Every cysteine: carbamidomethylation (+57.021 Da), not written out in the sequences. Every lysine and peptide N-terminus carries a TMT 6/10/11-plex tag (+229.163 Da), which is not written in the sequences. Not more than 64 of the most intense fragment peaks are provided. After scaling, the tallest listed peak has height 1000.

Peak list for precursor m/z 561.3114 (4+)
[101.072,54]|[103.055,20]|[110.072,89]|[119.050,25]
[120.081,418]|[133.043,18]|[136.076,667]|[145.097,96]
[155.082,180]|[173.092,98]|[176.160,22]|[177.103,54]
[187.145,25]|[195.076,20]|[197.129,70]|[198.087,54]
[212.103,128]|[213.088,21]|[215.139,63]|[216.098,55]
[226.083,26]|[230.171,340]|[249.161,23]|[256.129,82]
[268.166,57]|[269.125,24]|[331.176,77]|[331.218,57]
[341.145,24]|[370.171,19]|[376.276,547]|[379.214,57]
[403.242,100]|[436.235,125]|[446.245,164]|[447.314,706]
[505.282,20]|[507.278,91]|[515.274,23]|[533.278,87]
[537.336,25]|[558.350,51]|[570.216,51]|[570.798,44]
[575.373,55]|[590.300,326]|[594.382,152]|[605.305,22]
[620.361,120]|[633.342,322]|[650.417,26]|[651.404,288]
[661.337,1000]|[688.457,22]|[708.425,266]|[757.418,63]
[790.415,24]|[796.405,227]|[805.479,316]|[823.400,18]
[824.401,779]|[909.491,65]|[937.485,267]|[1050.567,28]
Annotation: 376.276: y1+; 447.314: y2+; 594.382: y3+; 651.404: y4+; 708.425: y5+; 805.479: y6+; 403.242: y6++; 331.218: b1+; 446.245: b2+; 533.278: b3+; 590.300: b4+; 661.337: b5+; 824.401: b6+; 937.485: b7+; 1050.567: b8+; 505.282: a3+; 633.342: a5+; 796.405: a6+; 909.491: a7+; 145.097: int TA-CO; 155.082: int PG; 173.092: int TA; 187.145: int LT-CO; 197.129: int LT-H2O; 198.087: int TN-H2O; 212.103: int NP; 215.139: int LT; 216.098: int TN; 269.125: int NPG; 370.171: int TNPG; 120.081: imm F; 136.076: imm Y; 230.171: tag ion
Top hit: TDSGAYILTATNPGGFAK, confident, 99%
Chemical formula: C95[13C]8H162N22[15N]2O31
Theoretical neutral mass: 2241.2047 Da
Precursor mass error: +5.3 ppm
Bonds covered: 14 of 17
Source protein: Titin (Ttn, A2ASS6)
Protein positions: 23316-23333
Organism: Mus musculus
Measured neutral mass: 2241.216 Da

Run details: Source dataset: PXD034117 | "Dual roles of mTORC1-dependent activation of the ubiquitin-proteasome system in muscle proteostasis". Source species: Mus musculus. For digestion, trypsin was used. Tandem mass spectra were obtained on Q Exactive HF.